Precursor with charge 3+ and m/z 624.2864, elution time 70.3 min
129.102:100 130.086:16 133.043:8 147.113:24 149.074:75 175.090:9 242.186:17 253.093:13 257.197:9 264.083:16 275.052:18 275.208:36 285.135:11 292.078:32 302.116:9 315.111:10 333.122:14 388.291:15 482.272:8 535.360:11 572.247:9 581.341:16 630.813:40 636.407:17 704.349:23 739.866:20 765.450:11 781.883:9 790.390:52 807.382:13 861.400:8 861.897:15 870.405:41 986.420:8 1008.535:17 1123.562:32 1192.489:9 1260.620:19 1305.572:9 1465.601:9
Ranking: {"MC[Carbamidomethyl]TAFHDNEETFLKK": "high"}
Mods: carbamidomethylation on C2; Theoretical neutral mass: 1869.8390 Da; Precursor error: -0.8 ppm; Share of listed intensity explained: 77%; Bond coverage: 13 of 14; Protein match: Albumin (ALB, P02768); Protein's organism: Homo sapiens; Measured neutral mass: 1869.837 Da
Peak annotations: y1-H2O at 129.102 | y1-NH3 at 130.086 | C(cam) immonium at 133.043 | y1 at 147.113 | internal LK at 242.186 | internal HD at 253.093 | y2-H2O at 257.197 | a2 at 264.083 | y2 at 275.208 | internal FH at 285.135 | b2 at 292.078 | internal C[Carbamidomethyl]TA-H2O at 315.111 | internal C[Carbamidomethyl]TA at 333.122 | y3 at 388.291 | y4 at 535.360 | y10²⁺ at 630.813 | y5 at 636.407 | y11²⁺ at 704.349 | y12²⁺ at 739.866 | y6 at 765.450 | y13-NH3²⁺ at 781.883 | y13²⁺ at 790.390 | y14-H2O²⁺ at 861.400 | y14-NH3²⁺ at 861.897 | y14²⁺ at 870.405 | y8 at 1008.535 | y9 at 1123.562 | y10 at 1260.620

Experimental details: Taxonomy: Homo sapiens. Wound fluid proteins separated by gel; gel regions excised, reduced, alkylated, in-gel trypsin digested; retention time peptide standards spiked; nano-LC with trap column, 90 min gradient; Q Exactive HF data-dependent acquisition, label-free. Sample details: material: wound fluid; clinical group: fingertip amputation wound; treatment: silicone finger cap. Cleavage enzyme: trypsin. These spectra were measured on Q Exactive HF.